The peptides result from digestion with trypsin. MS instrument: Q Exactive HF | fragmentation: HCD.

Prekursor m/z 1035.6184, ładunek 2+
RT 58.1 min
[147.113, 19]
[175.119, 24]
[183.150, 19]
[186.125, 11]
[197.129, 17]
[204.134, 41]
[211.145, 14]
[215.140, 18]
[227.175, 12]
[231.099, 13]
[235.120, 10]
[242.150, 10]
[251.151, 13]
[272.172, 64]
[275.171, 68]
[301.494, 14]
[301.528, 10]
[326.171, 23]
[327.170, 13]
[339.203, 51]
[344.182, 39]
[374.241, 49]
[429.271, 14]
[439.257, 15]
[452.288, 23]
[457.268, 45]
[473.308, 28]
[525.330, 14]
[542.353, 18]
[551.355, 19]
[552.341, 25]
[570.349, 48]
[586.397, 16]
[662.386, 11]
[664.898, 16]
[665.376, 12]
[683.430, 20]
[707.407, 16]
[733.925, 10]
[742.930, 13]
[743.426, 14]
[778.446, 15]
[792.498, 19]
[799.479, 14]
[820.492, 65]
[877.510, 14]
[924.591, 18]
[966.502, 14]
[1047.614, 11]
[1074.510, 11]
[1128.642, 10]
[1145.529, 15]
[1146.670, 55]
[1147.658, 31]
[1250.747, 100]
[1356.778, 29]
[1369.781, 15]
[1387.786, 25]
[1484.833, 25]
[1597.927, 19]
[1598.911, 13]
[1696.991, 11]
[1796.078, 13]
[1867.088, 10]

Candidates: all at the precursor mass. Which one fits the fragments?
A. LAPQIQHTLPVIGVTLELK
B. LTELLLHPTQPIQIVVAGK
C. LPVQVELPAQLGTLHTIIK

Choice B (LTELLLHPTQPIQIVVAGK).

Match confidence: 0.99
Identified fragments:
- y1, 147.11
- y2, 204.13
- y3, 275.17
- y4, 374.24
- y5, 473.31
- y6, 586.40
- y9, 924.59
- y12, 1250.75
- y13, 1387.79
- b2, 215.14
- b3, 344.18
- b4, 457.27
- b5, 570.35
- b6, 683.43
- b7, 820.49
- b10, 1146.67
- b12, 1356.78
- b13, 1484.83
- b13++, 742.93
- b14, 1597.93
- b14++, 799.48
- b15, 1696.99
- b16, 1796.08
- b17, 1867.09
- y2-H2O, 186.13
- y13-H2O, 1369.78
- b2-H2O, 197.13
- b3-H2O, 326.17
- b4-H2O, 439.26
- b5-H2O, 552.34
- b10-H2O, 1128.64
- b13-H2O++, 733.93
- a4, 429.27
- a5, 542.35
- a7, 792.50
- internal-PI-CO, 183.15
- internal-PI, 211.15
- internal-LL, 227.18
- internal-TE, 231.10
- internal-HP, 235.12
- internal-IQ, 242.15
- internal-LH, 251.15
- internal-QPI, 339.20
- internal-PIQI, 452.29
- internal-PIQIV, 551.36
- b13++ isotope, 743.43